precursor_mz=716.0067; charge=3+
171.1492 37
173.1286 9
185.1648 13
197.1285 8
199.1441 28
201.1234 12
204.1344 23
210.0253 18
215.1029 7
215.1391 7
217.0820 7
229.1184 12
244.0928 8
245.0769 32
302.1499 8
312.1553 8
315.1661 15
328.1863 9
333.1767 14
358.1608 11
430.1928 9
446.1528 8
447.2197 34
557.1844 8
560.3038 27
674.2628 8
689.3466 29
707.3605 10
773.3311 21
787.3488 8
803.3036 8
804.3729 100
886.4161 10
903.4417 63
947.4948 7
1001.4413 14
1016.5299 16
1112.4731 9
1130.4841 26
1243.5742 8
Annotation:
y2: 204.1344
y3: 333.1767
y4: 447.2197
y5: 560.3038
y6: 689.3466
y7: 804.3729
y8: 903.4417
y9: 1016.5299
b2: 199.1441
b3: 328.1863
b8: 773.3311
b9: 886.4161
b10: 1001.4413
b11: 1130.4841
b12: 1243.5742
y3-H2O: 315.1661
y4-NH3: 430.1928
y7-NH3: 787.3488
b11-H2O: 1112.4731
a2: 171.1492
int(VE-CO): 201.1234
int(VD): 215.1029
int(DE-CO): 217.0820
int(VE): 229.1184
int(NE): 244.0928
int(DE): 245.0769
int(LDE): 358.1608
Proposed peptide: VVETGDGDLDELVDELNEGK
Certainty: confident, 99%
Runners-up: none
PTMs: none
Molecular formula: C89H144N22O39
Error: +1.0 ppm
Share of listed intensity explained: 83%
Bonds covered: 13 of 19
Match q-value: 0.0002
Source protein: Drebrin-like protein (PLOB_00031842, A0ABN8NYH6)
Taxon: Porites lobata
Order not fixed by the main ion series: T4-D8, G19-K20

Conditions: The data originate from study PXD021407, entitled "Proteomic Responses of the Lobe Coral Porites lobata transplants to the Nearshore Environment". Organism of origin: Porites lobata. Coral host S9 fraction in 6 M urea, centrifuged to remove zooxanthellae; reduced, alkylated, trypsin-digested; nanoLC C18 (5-35% acetonitrile, 90 min) on Q Exactive, top-20 DDA, triplicate injections, QC every 5th injection. Sample details: material: coral fragment; extract: host S9 post-mitochondrial protein fraction, tryptic digest. Digestion enzyme: trypsin. Tandem mass spectra were obtained on Q Exactive by means of HCD fragmentation.